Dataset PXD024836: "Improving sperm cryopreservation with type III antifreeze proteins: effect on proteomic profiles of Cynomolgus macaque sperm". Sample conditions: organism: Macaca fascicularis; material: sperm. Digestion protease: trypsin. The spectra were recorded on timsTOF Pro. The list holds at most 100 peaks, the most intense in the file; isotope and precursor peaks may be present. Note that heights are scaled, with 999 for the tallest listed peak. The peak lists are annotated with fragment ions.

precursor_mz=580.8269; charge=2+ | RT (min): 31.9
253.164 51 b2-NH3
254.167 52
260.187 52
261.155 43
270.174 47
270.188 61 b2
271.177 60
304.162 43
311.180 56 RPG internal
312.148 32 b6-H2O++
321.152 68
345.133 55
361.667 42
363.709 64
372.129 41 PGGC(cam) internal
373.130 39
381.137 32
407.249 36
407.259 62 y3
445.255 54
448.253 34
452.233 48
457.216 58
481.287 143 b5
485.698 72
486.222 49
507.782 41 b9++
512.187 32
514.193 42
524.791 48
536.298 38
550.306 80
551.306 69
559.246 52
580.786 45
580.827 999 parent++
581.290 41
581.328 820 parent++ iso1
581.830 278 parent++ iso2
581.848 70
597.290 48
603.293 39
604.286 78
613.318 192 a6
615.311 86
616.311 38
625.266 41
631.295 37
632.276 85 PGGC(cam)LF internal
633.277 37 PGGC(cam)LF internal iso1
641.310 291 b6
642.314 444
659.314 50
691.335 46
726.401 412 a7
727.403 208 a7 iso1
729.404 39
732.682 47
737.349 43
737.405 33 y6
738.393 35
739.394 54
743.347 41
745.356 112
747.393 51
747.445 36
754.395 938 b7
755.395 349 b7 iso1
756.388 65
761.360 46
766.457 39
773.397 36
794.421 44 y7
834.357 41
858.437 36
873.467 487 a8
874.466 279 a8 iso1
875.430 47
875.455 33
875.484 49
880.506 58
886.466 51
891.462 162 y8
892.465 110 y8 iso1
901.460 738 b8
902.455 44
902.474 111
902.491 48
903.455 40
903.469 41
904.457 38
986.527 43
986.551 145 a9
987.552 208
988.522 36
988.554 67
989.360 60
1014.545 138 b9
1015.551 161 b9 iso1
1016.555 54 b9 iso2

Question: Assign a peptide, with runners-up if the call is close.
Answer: LRPGGC(cam)LFLK
Probability correct: 0.99

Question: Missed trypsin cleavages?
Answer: No, none.

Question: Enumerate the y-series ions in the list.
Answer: y3, y6, y7 and y8.